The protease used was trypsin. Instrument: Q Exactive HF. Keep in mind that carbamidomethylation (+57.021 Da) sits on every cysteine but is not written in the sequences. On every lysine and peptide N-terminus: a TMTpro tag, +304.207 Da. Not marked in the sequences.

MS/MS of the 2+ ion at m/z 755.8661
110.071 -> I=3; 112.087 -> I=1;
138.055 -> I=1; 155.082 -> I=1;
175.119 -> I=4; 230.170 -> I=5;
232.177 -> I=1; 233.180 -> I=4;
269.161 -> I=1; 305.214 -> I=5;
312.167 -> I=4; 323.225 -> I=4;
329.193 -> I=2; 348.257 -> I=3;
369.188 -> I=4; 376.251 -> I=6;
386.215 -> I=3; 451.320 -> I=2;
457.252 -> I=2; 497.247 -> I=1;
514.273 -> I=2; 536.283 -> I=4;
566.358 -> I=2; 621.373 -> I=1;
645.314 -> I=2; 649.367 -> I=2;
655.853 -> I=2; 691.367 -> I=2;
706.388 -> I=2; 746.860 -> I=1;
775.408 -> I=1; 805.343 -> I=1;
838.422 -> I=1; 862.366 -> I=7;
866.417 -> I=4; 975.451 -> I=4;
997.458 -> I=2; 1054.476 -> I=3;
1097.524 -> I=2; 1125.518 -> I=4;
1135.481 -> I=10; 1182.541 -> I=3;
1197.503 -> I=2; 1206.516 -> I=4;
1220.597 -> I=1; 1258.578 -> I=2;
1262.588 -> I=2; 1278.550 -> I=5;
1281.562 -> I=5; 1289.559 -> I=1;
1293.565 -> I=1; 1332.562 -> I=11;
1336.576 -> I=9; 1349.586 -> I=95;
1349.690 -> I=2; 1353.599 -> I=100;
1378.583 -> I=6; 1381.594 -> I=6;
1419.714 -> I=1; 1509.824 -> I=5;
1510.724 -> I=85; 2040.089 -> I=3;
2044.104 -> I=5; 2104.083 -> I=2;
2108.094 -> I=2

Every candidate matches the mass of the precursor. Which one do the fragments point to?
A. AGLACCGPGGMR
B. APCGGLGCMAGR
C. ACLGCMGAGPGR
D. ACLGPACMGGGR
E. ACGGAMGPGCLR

Candidate C, ACLGCMGAGPGR. A count of matched b and y ions gives 3 for A, 3 for B, 19 for C, 9 for D and 5 for E.

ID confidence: confident, 99%
Matched peaks: {"175.119": "y1", "329.193": "y3", "386.215": "y4", "457.252": "y5", "514.273": "y6", "645.314": "y7", "805.343": "y8", "862.366": "y9", "975.451": "y10", "1135.481": "y11", "376.251": "b1", "536.283": "b2", "649.367": "b3", "706.388": "b4", "866.417": "b5", "997.458": "b6", "1054.476": "b7", "1125.518": "b8", "1182.541": "b9", "312.167": "y3-NH3", "369.188": "y4-NH3", "497.247": "y6-NH3", "348.257": "a1", "621.373": "a3", "838.422": "a5", "1097.524": "a8", "746.860": "prec-H2O++", "1510.724": "prec", "112.087": "imm(R-NH3)", "305.214": "cleaved tag"}